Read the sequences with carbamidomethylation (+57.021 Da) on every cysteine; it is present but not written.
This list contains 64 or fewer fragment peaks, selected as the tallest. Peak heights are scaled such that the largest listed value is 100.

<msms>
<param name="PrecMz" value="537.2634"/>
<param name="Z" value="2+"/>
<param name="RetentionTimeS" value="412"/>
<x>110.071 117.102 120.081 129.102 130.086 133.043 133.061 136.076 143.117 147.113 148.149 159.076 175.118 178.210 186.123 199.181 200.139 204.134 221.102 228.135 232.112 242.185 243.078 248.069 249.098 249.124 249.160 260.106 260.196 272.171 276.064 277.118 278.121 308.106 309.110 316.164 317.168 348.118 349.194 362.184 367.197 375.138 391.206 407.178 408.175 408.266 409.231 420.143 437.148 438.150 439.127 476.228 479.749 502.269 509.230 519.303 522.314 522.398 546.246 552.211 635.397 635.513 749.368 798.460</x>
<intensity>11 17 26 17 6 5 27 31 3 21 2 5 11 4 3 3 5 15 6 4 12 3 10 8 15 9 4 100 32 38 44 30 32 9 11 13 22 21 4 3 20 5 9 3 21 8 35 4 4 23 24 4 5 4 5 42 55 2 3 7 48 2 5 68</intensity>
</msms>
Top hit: DCYLLHPR (confidence 0.99)
Precursor mass error: -0.1 ppm; Intensity explained: 37%; Cleavages seen: 7 of 7; Order not fixed by the main ion series: none
Annotation:
  798.46 y6+
  522.31 y4+
  635.40 y5+
  276.06 b2+
  272.17 y2+
  409.23 y3+
  136.08 Y immonium
  439.13 b3+
  110.07 H immonium
  175.12 y1+
  248.07 a2+
  552.21 b4+
  479.75 y7++
  133.04 C(cam) immonium

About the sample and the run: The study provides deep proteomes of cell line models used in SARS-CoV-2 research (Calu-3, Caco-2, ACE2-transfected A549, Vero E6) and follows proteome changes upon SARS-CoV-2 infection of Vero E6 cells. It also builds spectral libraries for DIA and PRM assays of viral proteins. Sample details: material: cells. The proteins underwent trypsin digestion. Recorded on Orbitrap Fusion Lumos.